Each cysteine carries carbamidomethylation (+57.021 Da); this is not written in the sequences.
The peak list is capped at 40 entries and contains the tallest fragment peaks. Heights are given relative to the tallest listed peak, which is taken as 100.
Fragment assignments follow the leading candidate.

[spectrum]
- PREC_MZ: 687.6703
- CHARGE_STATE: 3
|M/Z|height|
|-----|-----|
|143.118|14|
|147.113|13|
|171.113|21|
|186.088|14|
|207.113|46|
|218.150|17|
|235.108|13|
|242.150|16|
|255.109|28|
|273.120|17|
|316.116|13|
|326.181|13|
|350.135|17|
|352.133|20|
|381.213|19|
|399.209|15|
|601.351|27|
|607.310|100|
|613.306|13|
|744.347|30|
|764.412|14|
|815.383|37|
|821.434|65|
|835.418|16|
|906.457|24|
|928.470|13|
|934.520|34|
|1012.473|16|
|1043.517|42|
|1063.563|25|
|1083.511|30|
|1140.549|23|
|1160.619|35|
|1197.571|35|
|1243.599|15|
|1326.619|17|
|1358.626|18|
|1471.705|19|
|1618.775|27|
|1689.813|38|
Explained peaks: 143.118: internal VA-CO | 147.113: y1+ | 171.113: internal VA | 186.088: b3+ | 207.113: internal YA-CO | 218.150: y2+ | 235.108: internal YA | 255.109: b4-H2O+ | 273.120: b4+ | 316.116: internal DAE | 381.213: y3+ | 607.310: y5+ | 835.418: y7+ | 906.457: y8+ | 1043.517: y9+ | 1243.599: y11+ | 1358.626: y12+ | 1471.705: y13+ | 1618.775: y14+ | 1689.813: y15+
Proposed peptide: AGGSVAFIDAEHALDPEYAK (prob. 0.99)
PTMs: none
Theoretical neutral mass: 2059.9851 Da
Mass error: +1.9 ppm
Backbone bonds with an ion: 14 of 19
Protein: Protein RecA (recA, A0ABY3YXJ4)
Residues: 86-105
Measured neutral mass: 2059.989 Da

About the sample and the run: The sample was obtained from Streptomyces rimosus subsp. rimosus. Recorded for this sample: material: cells. Cleavage enzyme: trypsin. Spectra from Q Exactive HF. The software merged each recognised isotope cluster into one peak at charge 1.